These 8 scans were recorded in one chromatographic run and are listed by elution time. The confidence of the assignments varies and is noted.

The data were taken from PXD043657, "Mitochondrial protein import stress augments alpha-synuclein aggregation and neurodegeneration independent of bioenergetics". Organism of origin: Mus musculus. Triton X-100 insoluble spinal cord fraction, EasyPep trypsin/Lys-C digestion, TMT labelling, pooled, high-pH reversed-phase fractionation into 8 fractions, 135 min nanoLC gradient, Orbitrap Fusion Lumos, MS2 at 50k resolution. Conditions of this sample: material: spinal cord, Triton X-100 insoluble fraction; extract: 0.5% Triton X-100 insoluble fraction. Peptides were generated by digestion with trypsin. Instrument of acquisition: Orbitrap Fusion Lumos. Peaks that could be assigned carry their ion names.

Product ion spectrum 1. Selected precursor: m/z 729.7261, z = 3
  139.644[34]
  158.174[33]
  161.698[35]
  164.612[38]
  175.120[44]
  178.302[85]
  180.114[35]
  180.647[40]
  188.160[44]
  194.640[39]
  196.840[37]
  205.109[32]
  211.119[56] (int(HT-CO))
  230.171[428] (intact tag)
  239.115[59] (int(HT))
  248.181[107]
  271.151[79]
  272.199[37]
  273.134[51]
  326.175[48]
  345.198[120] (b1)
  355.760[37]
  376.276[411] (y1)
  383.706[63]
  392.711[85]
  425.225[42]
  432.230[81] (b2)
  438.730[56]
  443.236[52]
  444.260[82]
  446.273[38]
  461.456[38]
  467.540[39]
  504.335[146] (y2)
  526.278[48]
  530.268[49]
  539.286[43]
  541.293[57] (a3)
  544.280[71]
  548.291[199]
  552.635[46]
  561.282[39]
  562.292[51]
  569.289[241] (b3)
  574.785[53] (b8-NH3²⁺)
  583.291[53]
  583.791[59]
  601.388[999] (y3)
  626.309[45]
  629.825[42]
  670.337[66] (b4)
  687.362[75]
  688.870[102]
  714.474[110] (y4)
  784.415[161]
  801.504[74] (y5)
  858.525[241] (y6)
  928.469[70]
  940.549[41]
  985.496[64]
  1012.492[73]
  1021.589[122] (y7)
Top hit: [TMT6plex]-DSHTRTTHYGSLPQK[TMT6plex] as its M+1 isotope (prob. 90%)
Theoretical neutral mass: 2185.1646 Da
Organism: Mus musculus

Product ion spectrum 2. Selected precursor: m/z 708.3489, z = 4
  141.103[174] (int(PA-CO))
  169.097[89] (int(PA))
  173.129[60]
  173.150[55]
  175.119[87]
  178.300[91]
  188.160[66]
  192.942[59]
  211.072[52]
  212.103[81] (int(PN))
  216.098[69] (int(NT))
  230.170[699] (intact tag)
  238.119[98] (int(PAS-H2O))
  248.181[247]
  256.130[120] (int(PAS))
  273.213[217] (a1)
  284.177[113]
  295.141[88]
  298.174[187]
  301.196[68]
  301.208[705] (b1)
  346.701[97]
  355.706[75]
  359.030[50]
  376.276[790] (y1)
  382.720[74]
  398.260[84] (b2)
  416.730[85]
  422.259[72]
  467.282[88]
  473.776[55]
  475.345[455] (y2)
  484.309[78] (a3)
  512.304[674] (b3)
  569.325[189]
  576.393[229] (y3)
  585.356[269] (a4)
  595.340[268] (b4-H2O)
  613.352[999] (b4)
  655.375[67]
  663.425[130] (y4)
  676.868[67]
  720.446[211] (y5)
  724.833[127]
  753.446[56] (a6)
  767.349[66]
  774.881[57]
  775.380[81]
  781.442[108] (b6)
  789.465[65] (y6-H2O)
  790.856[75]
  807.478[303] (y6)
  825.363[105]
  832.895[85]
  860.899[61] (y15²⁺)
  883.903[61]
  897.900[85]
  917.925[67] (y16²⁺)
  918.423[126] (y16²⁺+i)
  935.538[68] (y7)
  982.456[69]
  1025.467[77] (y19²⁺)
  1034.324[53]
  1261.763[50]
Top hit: [TMT6plex]-APNTPASGANGDGSMSQTQSGSTVK[TMT6plex] with a sodium ion in place of a proton (+21.982 Da) (unlocalised) (prob. 90%)
Organism: Achromobacter lyticus

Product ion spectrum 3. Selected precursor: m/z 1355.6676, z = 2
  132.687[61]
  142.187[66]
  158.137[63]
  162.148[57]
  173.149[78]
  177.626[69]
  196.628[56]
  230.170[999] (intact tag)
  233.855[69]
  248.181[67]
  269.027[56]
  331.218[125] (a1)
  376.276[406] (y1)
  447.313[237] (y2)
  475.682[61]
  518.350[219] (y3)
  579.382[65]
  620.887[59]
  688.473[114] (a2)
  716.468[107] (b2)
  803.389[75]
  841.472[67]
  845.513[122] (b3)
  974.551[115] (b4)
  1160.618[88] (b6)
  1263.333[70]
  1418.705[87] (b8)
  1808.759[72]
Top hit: [TMT6plex]-EK[TMT6plex]EEGEEEEGAEEEEAAK[TMT6plex] as its M+1 isotope (prob. 90%)
Theoretical neutral mass: 2708.3121 Da
Organism: Mus musculus

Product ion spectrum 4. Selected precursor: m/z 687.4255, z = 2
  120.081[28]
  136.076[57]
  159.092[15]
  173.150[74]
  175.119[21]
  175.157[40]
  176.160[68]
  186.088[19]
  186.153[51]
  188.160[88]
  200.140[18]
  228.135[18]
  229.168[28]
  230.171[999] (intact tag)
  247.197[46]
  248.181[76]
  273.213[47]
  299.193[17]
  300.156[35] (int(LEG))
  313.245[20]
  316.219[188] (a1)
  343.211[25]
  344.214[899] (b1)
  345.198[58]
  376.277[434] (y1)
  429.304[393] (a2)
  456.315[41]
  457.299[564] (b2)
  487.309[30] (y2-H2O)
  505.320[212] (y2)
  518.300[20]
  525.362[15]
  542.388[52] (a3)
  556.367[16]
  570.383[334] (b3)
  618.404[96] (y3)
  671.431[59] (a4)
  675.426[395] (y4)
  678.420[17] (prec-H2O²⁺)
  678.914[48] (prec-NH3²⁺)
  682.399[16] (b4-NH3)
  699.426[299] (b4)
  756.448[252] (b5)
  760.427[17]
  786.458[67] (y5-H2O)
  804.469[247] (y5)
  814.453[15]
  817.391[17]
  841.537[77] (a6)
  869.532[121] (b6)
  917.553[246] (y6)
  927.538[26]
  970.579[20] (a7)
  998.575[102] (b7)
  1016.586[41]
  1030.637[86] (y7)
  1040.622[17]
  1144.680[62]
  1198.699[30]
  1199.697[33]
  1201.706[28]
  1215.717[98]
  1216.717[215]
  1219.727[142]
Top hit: [TMT6plex]-NILEGLEK[TMT6plex] (prob. 99%)
Theoretical neutral mass: 1372.8332 Da
Organism: Mus musculus

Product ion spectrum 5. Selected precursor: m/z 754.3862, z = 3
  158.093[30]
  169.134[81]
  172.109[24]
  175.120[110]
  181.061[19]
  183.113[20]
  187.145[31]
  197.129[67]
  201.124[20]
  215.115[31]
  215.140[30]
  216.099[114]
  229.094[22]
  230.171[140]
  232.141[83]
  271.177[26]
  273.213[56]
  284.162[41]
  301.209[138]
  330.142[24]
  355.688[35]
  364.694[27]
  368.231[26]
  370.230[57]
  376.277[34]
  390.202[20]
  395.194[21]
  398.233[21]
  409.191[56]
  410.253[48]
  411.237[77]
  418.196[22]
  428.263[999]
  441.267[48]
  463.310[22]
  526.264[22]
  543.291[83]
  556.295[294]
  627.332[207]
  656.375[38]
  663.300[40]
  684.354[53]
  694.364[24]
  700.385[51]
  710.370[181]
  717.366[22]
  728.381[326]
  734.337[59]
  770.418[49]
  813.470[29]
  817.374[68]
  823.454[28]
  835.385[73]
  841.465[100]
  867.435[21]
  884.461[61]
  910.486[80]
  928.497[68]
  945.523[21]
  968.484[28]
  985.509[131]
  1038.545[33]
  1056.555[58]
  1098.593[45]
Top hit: no peptide assigned

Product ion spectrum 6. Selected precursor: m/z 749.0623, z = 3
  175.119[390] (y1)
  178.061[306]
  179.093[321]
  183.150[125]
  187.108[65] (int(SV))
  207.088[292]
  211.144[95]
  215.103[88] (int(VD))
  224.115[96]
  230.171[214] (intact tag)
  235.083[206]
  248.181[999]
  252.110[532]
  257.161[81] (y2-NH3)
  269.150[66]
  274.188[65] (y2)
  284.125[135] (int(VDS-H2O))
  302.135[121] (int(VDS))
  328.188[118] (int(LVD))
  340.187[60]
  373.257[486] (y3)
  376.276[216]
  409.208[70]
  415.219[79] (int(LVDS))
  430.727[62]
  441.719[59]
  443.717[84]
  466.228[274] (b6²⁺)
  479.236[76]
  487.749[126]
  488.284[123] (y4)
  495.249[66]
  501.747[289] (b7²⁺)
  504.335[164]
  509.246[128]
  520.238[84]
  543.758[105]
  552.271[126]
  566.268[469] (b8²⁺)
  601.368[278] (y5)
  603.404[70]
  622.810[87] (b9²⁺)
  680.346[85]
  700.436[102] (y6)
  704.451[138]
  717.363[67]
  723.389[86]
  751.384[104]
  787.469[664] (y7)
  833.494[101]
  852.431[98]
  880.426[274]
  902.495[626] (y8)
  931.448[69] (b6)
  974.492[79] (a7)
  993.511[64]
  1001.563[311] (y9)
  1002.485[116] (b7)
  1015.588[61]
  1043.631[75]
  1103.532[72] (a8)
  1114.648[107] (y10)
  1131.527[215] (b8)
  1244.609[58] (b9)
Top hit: [TMT6plex]-GH[Carbamidomethyl]YTEGAELVDSVLDVVR (prob. 55%); else [TMT6plex]-GHYTE[Carbamidomethyl]GAELVDSVLDVVR (prob. 10%)
The fragments leave the site open.

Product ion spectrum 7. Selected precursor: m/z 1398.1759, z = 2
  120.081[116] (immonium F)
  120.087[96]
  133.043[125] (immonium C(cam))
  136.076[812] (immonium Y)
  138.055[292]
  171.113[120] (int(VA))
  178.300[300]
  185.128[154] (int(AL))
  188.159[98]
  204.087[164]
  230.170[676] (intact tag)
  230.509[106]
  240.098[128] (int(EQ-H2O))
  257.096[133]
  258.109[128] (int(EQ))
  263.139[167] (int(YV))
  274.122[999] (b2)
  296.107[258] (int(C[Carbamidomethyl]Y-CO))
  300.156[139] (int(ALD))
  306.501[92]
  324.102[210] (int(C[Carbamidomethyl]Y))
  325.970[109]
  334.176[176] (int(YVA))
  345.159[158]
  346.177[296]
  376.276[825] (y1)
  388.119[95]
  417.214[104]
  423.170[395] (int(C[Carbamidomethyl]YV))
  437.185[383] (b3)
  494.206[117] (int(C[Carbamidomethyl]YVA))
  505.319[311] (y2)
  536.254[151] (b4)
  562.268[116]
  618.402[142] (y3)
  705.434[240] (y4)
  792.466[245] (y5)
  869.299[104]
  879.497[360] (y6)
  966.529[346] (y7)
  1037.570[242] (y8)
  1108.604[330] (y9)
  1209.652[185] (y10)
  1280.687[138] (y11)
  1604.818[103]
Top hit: LC[Carbamidomethyl]YVALDFEQEM[Oxidation]ATAASSSSLEK[TMT6plex] (prob. 99%)
Theoretical neutral mass: 2794.3244 Da

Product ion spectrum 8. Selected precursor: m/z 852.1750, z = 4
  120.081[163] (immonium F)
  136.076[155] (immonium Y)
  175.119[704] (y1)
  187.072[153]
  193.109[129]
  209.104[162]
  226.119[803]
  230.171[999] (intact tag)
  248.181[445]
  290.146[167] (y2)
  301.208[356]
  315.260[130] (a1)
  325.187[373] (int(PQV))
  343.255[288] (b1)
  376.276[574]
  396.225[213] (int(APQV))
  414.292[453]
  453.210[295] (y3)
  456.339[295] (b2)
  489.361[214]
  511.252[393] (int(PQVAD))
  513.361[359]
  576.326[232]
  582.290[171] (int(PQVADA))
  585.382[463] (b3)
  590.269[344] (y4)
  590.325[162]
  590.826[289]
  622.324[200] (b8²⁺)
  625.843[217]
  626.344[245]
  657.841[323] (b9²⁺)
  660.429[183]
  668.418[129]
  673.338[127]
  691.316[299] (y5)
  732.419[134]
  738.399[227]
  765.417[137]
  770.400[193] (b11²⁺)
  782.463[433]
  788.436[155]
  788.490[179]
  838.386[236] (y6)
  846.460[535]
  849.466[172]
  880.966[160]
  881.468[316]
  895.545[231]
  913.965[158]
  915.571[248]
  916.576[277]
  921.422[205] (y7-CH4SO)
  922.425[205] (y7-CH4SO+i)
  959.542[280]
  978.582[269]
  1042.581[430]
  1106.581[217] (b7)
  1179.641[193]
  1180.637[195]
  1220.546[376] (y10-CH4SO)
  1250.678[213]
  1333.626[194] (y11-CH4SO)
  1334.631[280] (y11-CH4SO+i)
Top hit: [TMT6plex]-LLEM[Dioxidation]NLMHAPQVADAILGNQM[Oxidation]FTHYDR (prob. 70%); else [TMT6plex]-LLEMNLM[Dioxidation]HAPQVADAILGNQM[Oxidation]FTHYDR (prob. 20%)
The fragments leave the site open.